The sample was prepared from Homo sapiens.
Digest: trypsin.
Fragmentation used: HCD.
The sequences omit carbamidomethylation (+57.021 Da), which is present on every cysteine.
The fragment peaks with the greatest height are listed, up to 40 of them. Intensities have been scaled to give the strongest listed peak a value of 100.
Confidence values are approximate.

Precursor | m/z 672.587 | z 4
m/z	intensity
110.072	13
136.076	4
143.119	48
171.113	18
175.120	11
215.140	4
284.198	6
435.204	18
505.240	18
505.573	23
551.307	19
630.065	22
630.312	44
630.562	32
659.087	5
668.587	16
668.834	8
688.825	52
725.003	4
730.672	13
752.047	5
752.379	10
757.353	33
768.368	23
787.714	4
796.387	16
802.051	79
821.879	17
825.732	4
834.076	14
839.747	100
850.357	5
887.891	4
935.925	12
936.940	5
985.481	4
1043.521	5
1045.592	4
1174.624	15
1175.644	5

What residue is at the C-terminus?
R = arginine.

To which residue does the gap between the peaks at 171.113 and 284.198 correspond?
Subtraction gives 113.085, which matches the residue mass of leucine or isoleucine (L/I) (113.084).

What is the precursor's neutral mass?
2686.319 Da, calculated as (m/z − 1.00728) × 4.

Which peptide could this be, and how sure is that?
GLLTIRYPMEHGVVRDWNDMER (almost certain, 99%)

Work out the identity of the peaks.
110.072  imm(H)
136.076  imm(Y)
143.119  a(2)
171.113  b(2)
175.120  y(1)
215.140  LT internal
284.198  b(3)
435.204  y(3)
505.240  y(12)+++
505.573  y(12)+++ isotope
630.065  y(20)++++
630.312  y(20)++++ isotope
630.562  y(20)++++ 2nd isotope
688.825  y(11)++
730.672  y(17)+++
757.353  y(12)++
768.368  y(18)+++
802.051  y(19)+++
821.879  y(13)++
839.747  y(20)+++
850.357  y(6)
935.925  y(15)++
1045.592  b(9)
1174.624  b(10)